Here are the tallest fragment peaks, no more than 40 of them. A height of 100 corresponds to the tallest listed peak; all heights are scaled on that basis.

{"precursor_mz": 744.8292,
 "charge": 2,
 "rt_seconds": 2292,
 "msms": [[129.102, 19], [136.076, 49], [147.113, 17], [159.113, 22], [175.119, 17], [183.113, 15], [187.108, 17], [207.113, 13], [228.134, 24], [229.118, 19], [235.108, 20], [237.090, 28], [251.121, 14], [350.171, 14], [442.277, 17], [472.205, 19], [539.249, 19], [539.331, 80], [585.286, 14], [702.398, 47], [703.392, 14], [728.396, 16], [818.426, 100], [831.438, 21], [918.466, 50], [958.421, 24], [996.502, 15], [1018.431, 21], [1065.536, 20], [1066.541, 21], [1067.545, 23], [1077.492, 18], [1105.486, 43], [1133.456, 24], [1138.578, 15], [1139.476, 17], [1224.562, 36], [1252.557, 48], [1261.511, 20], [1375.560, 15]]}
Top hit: INQDTDRDFFMS 99%
Modifications: none
Calculated monoisotopic mass: 1487.6351 Da
Bond coverage: 7 of 11
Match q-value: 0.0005
Observed mass: 1487.644 Da
Specificity: one end was not made by the enzyme
Order taken from the database: T5-D8, M11-S12
Labelled peaks: y2 (237.09), y8 (1018.43), y9 (1133.46), y10 (1261.51), y11 (1375.56), b2 (228.13), b8 (958.42), b9 (1105.49), b10 (1252.56), a9 (1077.49), a10 (1224.56)

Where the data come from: Taxon: Arabidopsis thaliana. Experimental condition: material: whole seedlings; time: 11 days old. Enzymatic digestion was performed using trypsin. Instrument = Orbitrap Fusion Lumos; fragmentation = HCD.